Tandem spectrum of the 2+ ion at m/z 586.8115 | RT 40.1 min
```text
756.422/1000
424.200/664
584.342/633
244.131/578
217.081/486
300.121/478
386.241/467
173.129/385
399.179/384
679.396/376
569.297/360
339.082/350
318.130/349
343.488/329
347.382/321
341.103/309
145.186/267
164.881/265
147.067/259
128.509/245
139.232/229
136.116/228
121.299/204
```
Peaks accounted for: {"b2": 217.08, "b3-H2O": 300.12, "b3": 318.13, "y4": 386.24, "y6": 584.34, "y8": 756.42}
Peptide candidates:
* SETVTAPTPAAK (fairly high, 90%)
Modifications: none
Monoisotopic mass: 1171.6085 Da
Intensity explained: 37%
Cleavages seen: 5 of 11
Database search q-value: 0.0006
Precursor neutral mass: 1171.608 Da
Order not fixed by the main ion series: S1-E2, T5-A6, P7-T8, P9-K12

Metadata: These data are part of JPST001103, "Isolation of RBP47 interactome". Sample organism: Arabidopsis thaliana. Conditions of this sample: material: leaf; extract: anti-GFP immunoprecipitate, on-bead tryptic digest. Digestion was done with trypsin. The experiment used LTQ Orbitrap as its mass spectrometer.